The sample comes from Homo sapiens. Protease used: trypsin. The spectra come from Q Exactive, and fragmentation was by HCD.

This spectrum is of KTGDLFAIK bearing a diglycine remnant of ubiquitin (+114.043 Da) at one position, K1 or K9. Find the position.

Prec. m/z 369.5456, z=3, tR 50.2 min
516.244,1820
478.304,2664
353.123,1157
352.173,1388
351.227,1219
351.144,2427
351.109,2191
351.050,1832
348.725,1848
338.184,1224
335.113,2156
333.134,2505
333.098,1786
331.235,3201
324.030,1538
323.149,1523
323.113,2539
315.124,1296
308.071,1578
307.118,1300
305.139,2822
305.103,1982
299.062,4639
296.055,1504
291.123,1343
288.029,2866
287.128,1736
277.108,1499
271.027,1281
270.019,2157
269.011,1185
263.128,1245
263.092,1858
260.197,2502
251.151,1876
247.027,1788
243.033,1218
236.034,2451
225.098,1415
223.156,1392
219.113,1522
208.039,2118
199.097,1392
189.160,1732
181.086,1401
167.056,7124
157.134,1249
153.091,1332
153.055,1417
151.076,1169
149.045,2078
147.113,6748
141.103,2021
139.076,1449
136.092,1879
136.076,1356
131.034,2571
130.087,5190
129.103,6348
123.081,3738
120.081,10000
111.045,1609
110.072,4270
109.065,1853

y1 at 147.113, y3 at 331.235 and y4 at 478.304 can be matched with the modification on K1, but not with it on K9. Modified at K1: K[GG]TGDLFAIK.

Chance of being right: 99%
Ion assignments:
mz,ion
120.08,Imm-F
147.11,y1
129.10,y1-H2O
130.09,y1-NH3
331.24,y3
478.30,y4
260.20,y2
516.24,b4